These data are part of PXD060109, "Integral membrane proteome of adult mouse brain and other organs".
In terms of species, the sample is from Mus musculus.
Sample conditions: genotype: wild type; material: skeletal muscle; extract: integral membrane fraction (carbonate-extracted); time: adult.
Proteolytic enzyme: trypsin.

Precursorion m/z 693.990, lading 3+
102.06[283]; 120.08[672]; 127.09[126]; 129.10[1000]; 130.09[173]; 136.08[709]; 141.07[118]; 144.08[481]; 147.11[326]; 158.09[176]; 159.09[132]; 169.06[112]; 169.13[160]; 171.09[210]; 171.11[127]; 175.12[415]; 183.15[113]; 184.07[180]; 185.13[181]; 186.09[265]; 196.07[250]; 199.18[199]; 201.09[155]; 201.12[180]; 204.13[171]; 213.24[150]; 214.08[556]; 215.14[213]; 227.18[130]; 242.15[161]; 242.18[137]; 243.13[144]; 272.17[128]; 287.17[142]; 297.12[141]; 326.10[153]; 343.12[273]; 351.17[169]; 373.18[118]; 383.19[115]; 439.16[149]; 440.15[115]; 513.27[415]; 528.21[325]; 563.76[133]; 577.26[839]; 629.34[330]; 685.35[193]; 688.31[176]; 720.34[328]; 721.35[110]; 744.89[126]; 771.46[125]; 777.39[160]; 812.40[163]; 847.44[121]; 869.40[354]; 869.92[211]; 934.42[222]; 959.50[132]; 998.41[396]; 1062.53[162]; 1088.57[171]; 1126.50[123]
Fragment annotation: y(1) 147.11 | y(2) 204.13 | y(3) 351.17 | y(5) 577.26 | y(8) 998.41 | y(9) 1126.50 | y(9) 2+ 563.76 | y(12) 2+ 720.34 | y(14) 2+ 812.40 | b(2) 214.08 | b(3) 343.12 | b(5) 528.21 | y(1)-H2O 129.10 | y(1)-NH3 130.09 | y(3)-CH4SO 287.17 | y(5)-CH4SO 513.27 | y(8)-CH4SO 934.42 | b(2)-H2O 196.07 | b(3)-NH3 326.10 | b(4)-H2O 439.16 | b(4)-NH3 440.15 | a(2) 186.09 | precursor-NH3 3+ 688.31 | imm E 102.06 | imm Y 136.08
Candidates, best first:
* [Formyl]-NAENAIEALKEYEPEM[Oxidation]GK: 75%